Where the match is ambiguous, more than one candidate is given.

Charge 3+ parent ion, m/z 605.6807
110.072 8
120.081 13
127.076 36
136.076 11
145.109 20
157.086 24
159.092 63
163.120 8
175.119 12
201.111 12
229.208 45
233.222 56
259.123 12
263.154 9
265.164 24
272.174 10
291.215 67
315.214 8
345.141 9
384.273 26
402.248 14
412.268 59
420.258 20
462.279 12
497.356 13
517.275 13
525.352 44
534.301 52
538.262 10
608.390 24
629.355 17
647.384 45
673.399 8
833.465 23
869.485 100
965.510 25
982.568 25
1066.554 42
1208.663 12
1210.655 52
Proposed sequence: (itraq4)-GPLLTQDLWLNEK(itraq4), 0.99
Molecular formula: C78[13C]6H135N19[15N]2O23; Precursor error: +1.2 ppm; Intensity explained: 57%; Cleavages seen: 8 of 12; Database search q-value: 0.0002; Observed mass: 1814.020 Da
Explained peaks: 869.485 b7; 291.215 y1; 159.092 imm. W; 412.268 b3; 534.301 y3; 647.384 y4; 525.352 b4; 384.273 a3; 982.568 b8; 608.390 b5-H2O; 833.465 y5; 145.109 whole tag; 420.258 y2; 402.248 y2-H2O; 517.275 y3-NH3; 497.356 a4; 345.141 int(TQD)

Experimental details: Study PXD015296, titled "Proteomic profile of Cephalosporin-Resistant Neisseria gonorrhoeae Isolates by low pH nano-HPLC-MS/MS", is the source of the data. The analysed material came from Neisseria gonorrhoeae. Sample conditions: material: cells; medium: GC agar; time: 20 h growth; extract: whole-cell lysate, tryptic peptides; itraq channels: reference strain ATCC 49226 (114) and three cephalosporin-resistant clinical isolates (115, 116, 117). Proteins were subjected to digestion with trypsin. Which instrument? Q Exactive.